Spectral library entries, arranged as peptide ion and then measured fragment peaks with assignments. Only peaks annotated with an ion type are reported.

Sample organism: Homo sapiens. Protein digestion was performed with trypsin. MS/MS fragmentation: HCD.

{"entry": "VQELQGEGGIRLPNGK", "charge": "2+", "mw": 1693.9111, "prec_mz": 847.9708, "data": {"129.1033": [7, "y1-H2O"], "211.1102": [25, "b2-NH3"], "228.1359": [81, "b2"], "258.1115": [21, "internal QE"], "357.1802": [79, "b3"], "371.1967": [19, "internal QEL"], "415.2337": [44, "y4"], "470.2665": [24, "b4"], "528.3171": [10, "y5"], "598.3257": [7, "b5"], "669.8856": [23, "y13++"], "684.4183": [28, "y6"], "734.4059": [29, "y14++"], "784.3794": [7, "b7"], "789.9231": [19, "y15-NH3++"], "839.4580": [29, "p-NH3++"], "911.5463": [60, "y9"], "1040.5963": [19, "y10"], "1080.6024": [8, "y11-NH3"], "1097.6173": [100, "y11"], "1167.6194": [8, "b11"], "1168.6184": [8, "b11 isotope"], "1208.6510": [20, "y12-NH3"], "1225.6794": [59, "y12"], "1280.7136": [18, "b12"], "1338.7457": [27, "y13"], "1467.8170": [32, "y14"]}}
Assignment confidence: firm

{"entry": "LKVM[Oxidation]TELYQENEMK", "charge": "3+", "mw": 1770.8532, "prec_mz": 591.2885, "data": {"129.1024": [44, "y1-H2O"], "130.0860": [5, "y1-NH3"], "136.0755": [100, "Imm-Y"], "147.1125": [7, "y1"], "242.1856": [7, "b2"], "244.0921": [7, "internal EN"], "278.1528": [20, "y2"], "292.1284": [10, "internal YQ"], "521.2395": [26, "y4"], "632.2751": [7, "y5-H2O"], "650.2808": [64, "y5"], "718.3817": [29, "b6"], "761.3179": [34, "y6-NH3"], "778.3407": [50, "y6"], "831.4579": [46, "b7"], "941.4081": [24, "y7"]}}
Assignment confidence: firm

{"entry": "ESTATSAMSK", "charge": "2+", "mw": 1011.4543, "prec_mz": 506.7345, "data": {"129.1022": [49, "y1-H2O"], "145.0970": [17, "internal TA-CO"], "147.1128": [24, "y1"], "173.0920": [17, "internal TA"], "189.0869": [28, "a2"], "199.0711": [21, "b2-H2O"], "216.1341": [15, "y2-H2O"], "217.0819": [10, "b2"], "234.1446": [58, "y2"], "242.1133": [18, "internal STA-H2O"], "260.1239": [14, "internal STA"], "300.1189": [26, "b3-H2O"], "339.1675": [9, "y7-H2O++"], "365.1847": [37, "y3"], "371.1557": [11, "b4-H2O"], "389.6915": [13, "y8-H2O++"], "436.2219": [28, "y4"], "523.2534": [65, "y5"], "606.2910": [9, "y6-H2O"], "624.3016": [100, "y6"], "677.3270": [14, "y7-H2O"], "695.3386": [51, "y7"], "796.3859": [23, "y8"]}}
Assignment confidence: firm

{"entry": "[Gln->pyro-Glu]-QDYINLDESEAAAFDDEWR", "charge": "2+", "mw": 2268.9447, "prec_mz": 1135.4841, "data": {"136.0760": [16, "Imm-Y"], "175.1195": [9, "y1"], "228.1340": [15, "internal IN"], "361.1990": [14, "y2"], "390.1264": [11, "b3"], "472.2087": [12, "internal NLDE"], "475.2201": [50, "a4"], "490.2422": [16, "y3"], "503.2140": [58, "b4"], "605.2719": [12, "y4"], "617.2542": [15, "b5"], "720.2951": [42, "y5"], "730.3470": [100, "b6"], "867.3664": [66, "y6"], "938.4088": [82, "y7"], "1009.4379": [58, "y8"], "1080.4806": [32, "y9"], "1296.5613": [19, "y11"], "1540.6206": [18, "y13"]}}
Assignment confidence: firm

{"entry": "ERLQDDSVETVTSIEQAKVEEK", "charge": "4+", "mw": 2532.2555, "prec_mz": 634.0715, "data": {"102.0552": [45, "a1"], "129.1022": [100, "y1-H2O"], "130.0863": [34, "y1-NH3"], "147.1124": [48, "y1"], "173.1282": [91, "internal TV-CO"], "189.0865": [18, "internal TS"], "201.1230": [54, "internal TV"], "258.1441": [37, "y2-H2O"], "276.1544": [24, "y2"], "387.1846": [22, "y3-H2O"], "504.2657": [23, "y4"], "580.8078": [24, "y10++"], "631.3341": [51, "y11++"], "632.3550": [23, "y5"], "642.3168": [35, "b5"], "703.3984": [28, "y6"], "757.3430": [74, "b6"], "814.4304": [20, "y7-NH3"], "826.3659": [81, "b7-H2O"], "831.4562": [22, "y7"], "844.3766": [89, "b7"], "915.4479": [31, "a8"], "943.4489": [48, "b8"], "960.4989": [51, "y8"], "1073.5872": [20, "y9"], "1160.6072": [20, "y10"], "1261.6492": [19, "y11"]}}
Assignment confidence: firm